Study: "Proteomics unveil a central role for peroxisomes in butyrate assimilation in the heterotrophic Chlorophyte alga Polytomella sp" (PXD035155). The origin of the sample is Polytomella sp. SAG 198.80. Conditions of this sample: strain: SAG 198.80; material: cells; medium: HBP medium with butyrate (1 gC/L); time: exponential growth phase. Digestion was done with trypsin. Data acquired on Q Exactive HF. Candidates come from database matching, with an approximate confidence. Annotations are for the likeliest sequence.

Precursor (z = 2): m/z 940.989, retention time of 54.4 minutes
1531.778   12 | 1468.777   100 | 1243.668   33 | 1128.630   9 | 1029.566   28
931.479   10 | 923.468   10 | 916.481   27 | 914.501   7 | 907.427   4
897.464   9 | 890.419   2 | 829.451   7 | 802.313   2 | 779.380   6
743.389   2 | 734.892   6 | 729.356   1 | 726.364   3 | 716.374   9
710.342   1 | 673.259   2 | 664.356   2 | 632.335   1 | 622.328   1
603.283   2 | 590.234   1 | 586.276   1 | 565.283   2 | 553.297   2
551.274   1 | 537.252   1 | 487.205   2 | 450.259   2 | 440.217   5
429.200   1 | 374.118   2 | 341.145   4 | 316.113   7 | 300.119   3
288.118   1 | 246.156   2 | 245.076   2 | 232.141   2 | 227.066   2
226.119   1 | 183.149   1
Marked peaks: internal PQ = 226.119; y2 = 246.156; b3 = 300.119; internal PQD = 341.145; internal PQDVI = 553.297; y5 = 603.283; y11^2+ = 622.328; y6 = 716.374; y13-17^2+ = 726.364; y13^2+ = 734.892; y7 = 829.451; y16^2+ = 897.464; y8 = 916.481; y9 = 1029.566; y10 = 1128.630; y11 = 1243.668; y13 = 1468.777
Peptide call: SDPLPQDVISIIQNDAR
Confidence: 99%
Share of listed intensity explained: 72%
Residues whose order the peaks leave open: D2-P3, P5-Q6, Q13-D15, A16-R17